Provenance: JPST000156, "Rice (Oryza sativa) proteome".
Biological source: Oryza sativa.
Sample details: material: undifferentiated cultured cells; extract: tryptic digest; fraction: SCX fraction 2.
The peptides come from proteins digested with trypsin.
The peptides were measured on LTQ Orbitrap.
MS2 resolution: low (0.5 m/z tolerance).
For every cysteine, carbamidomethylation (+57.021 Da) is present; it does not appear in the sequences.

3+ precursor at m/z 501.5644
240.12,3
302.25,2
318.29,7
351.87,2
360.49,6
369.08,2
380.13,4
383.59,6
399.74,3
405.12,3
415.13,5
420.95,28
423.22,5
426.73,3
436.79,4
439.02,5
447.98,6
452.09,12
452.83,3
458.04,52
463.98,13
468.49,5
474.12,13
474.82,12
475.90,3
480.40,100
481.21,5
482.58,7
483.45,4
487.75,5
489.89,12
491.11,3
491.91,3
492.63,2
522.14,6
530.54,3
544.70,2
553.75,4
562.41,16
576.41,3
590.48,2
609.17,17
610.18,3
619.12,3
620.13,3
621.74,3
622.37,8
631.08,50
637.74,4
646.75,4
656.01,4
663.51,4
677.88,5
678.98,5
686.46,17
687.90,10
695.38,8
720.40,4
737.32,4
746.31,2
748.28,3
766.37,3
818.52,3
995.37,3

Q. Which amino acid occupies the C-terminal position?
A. That is lysine (K).

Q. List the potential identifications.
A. [Acetyl]-AEHKEEQSVM[Oxidation]EK
Conf.: confident, 99%

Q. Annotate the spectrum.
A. 380.13 is b3, 420.95 is y10+++, 423.22 is y3, 458.04 is y11-H2O+++, 463.98 is y11+++, 480.40 is a4, 522.14 is y4, 562.41 is y9++, 609.17 is y5, 610.18 is y5 13C, 631.08 is y10++, 686.46 is y11-H2O++, 695.38 is y11++, 737.32 is y6, 766.37 is b6, 995.37 is y8

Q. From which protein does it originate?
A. Reticulon-like protein (Os01g0736900, Q8S2K0), residues 2 to 13; number of other genes with the same peptide: 1.

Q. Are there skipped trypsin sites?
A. The missed-cleavage count is 1, with no cut after K4.

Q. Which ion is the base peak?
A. m/z 480.40 is identified as a4, representing the first 4 residues (AEHK), charge 1+, minus CO.

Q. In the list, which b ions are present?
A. b3 and b6.